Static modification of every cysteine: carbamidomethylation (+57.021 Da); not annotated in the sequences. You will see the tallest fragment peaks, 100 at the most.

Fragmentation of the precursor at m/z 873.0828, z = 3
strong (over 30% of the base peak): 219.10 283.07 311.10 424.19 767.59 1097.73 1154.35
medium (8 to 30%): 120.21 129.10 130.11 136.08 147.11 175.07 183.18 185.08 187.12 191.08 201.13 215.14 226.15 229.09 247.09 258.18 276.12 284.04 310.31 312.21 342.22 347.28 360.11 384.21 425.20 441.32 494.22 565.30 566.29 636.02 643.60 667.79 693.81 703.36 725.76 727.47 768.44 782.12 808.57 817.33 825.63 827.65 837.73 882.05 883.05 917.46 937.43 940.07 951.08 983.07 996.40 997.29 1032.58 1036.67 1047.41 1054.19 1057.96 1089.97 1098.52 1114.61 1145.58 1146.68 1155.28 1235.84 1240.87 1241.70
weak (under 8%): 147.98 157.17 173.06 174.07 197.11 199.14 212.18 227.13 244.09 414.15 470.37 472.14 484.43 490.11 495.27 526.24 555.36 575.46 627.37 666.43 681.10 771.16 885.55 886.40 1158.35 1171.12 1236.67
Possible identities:
1. M[+15.9949]YLSDLDDDERVIVETAAAFAEK - 99%
Modifications: oxidation on M1
Formula: C113H177N27O42S
Backbone bonds with an ion: 15 of 22
Residues the ladder does not order: E10-V12, E15-A18
Annotated peaks: {"y1": 147.11, "y2": 276.12, "y3": 347.28, "y3++": 174.07, "y4": 494.22, "y5": 565.30, "y9": 937.43, "y10": 1036.67, "y11++": 575.46, "y14++": 767.59, "y17++": 940.07, "y18++": 996.40, "y19++": 1054.19, "y20++": 1097.73, "y21++": 1154.35, "y22++": 1235.84, "b2": 311.10, "b3": 424.19, "y1-H2O": 129.10, "y1-NH3": 130.11, "y2-H2O": 258.18, "a2": 283.07, "y13++ or y19+++": 703.36, "F immonium": 120.21, "Y immonium": 136.08, "b3 isotope": 425.20, "y4 isotope": 495.27}

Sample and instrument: Taxonomy: Mycolicibacterium smegmatis. The sample: material: whole cells; medium: Middlebrook 7H9; time: mid-exponential phase (OD600 0.8); genotype: nagA deletion mutant. Proteins were cut into peptides with trypsin. Spectrometer: Orbitrap Fusion. Fragment m/z values are accurate only to about 0.5.